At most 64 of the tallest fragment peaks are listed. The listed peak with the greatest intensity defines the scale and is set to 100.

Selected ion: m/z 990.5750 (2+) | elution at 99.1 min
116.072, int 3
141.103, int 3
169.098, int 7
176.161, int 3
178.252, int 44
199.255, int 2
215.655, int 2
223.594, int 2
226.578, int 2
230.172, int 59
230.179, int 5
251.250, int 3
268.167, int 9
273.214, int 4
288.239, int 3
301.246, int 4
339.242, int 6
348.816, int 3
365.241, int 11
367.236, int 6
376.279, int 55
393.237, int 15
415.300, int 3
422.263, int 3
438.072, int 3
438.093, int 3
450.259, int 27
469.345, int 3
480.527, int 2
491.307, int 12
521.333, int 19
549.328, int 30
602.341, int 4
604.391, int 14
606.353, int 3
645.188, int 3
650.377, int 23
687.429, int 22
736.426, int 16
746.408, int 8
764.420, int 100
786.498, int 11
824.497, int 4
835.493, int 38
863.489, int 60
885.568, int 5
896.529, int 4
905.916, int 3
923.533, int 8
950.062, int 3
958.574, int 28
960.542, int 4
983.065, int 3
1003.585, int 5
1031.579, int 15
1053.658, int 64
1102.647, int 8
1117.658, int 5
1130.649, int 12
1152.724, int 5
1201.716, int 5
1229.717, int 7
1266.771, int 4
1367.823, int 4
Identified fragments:
mz,ion
376.279,y1 +K[TMT6plex]
491.307,y2 +D
604.391,y3 +L
1117.658,y8
393.237,b1 +[TMT6plex]-Y
450.259,b2 +G
549.328,b3 +V
650.377,b4 +T
764.420,b5 +N
863.489,b6 +V
960.542,b7 +P
1031.579,b8 +A
1130.649,b9 +V
1229.717,b10 +V
687.429,y4-CH4SO
786.498,y5-CH4SO
885.568,y6-CH4SO
1003.585,y7-NH3
1053.658,y8-CH4SO
1152.724,y9-CH4SO
1266.771,y10-CH4SO
1367.823,y11-CH4SO
746.408,b5-H2O
365.241,a1
422.263,a2
521.333,a3
736.426,a5
835.493,a6
1102.647,a9
1201.716,a10
958.574,p-CH4SO(2+)
141.103,internal-PA-CO
169.098,internal-PA
268.167,internal-VPA
367.236,internal-VPAV
230.172,tag ion
Plausible peptides:
1) [TMT6plex]-YGVTNVPAVVM[Oxidation]LDK[TMT6plex] 0.99
Molecular formula: C84[13C]8H152N18[15N]2O25S
Intensity explained: 84%
Organism: Desulfitobacterium hafniense
Precursor neutral mass: 1979.135 Da
Residues whose order the peaks leave open: none

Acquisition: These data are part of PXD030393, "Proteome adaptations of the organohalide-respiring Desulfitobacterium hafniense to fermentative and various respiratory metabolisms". Derived from Desulfitobacterium hafniense DCB-2. The protease used was trypsin. Which instrument and fragmentation? Orbitrap Fusion Lumos and HCD.